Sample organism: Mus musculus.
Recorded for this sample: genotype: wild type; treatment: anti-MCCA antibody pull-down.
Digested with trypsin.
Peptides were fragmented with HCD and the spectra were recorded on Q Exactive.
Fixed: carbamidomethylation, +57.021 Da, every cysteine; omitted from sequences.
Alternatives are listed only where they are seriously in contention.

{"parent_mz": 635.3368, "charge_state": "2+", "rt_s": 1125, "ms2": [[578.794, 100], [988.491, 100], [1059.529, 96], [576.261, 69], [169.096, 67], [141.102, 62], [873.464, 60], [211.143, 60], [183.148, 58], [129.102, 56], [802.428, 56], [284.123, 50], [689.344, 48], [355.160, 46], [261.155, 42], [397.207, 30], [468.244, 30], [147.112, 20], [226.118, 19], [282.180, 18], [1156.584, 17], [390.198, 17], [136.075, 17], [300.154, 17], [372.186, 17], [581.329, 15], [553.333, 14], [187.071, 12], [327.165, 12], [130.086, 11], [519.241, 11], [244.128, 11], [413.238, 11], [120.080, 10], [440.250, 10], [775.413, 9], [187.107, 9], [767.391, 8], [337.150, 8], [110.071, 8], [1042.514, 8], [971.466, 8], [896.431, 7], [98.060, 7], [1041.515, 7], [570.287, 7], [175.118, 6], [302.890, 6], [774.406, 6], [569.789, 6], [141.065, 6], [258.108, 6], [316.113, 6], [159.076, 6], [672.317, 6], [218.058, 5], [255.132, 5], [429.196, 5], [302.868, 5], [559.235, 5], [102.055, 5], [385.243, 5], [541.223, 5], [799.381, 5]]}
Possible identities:
* LPAN[Deamidated]ALLGEENK, high
Elemental formula: C55H92N14O20
Precursor error: -1.7 ppm
Intensity explained: 89%
Protein match: Long-chain specific acyl-CoA dehydrogenase, mitochondrial (Acadl, P51174)
Position in protein: 268-279
Observed mass: 1268.659 Da
Order taken from the database: none
Assignments:
102.06 → imm(E)
129.10 → y1-H2O
130.09 → y1-NH3
141.10 → internal PA-CO
147.11 → y1
159.08 → internal AN[Deamidated]-CO
169.10 → internal PA
183.15 → a2
187.07 → internal AN[Deamidated]
211.14 → b2
244.13 → y2-NH3
258.11 → internal AN[Deamidated]A
261.16 → y2
282.18 → b3
284.12 → internal PAN[Deamidated]
300.15 → internal N[Deamidated]AL
316.11 → internal GEE
355.16 → internal PAN[Deamidated]A
372.19 → y3-H2O
390.20 → y3
397.21 → b4
413.24 → internal N[Deamidated]ALL
429.20 → internal LGEE
440.25 → a5
468.24 → b5
519.24 → y4
553.33 → a6
559.24 → y5-NH3
569.79 → y11-H2O++
570.29 → y11-H2O++ isotope
576.26 → y5
578.79 → y11++
581.33 → b6
672.32 → y6-NH3
689.34 → y6
802.43 → y7
873.46 → y8
971.47 → y9-NH3
988.49 → y9
1041.52 → y10-H2O
1042.51 → y10-H2O isotope
1059.53 → y10
1156.58 → y11